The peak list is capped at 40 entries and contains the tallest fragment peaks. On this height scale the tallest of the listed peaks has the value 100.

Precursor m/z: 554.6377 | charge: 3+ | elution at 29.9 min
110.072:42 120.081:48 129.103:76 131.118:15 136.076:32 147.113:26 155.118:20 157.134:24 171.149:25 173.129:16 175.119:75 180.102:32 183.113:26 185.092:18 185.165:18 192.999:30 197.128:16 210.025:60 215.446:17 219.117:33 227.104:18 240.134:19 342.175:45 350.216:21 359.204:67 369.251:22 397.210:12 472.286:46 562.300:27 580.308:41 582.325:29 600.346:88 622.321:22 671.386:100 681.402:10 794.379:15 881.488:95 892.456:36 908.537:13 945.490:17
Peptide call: LVHTEPTNVAQLPSR
How sure: 0.99
Modified residues: none; Calculated monoisotopic mass: 1660.8897 Da; Error: +1.0 ppm; Intensity explained: 50%; Precursor neutral mass: 1660.891 Da; Order not shown by the fragments: L1-H3, T4-E5, P6-N8, P13-S14
Peaks accounted for:
671.386: y6
600.346: y5
175.119: y1
359.204: y3
472.286: y4
342.175: y3-NH3
110.072: imm. H
580.308: b5
892.456: b8
180.102: y3^2
582.325: y5-H2O
562.300: b5-H2O
350.216: b3
185.165: a2
227.104: internal EP
185.092: internal PS

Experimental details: The sample originates from Mus musculus. Enzyme: trypsin. The spectra were recorded on Q Exactive HF.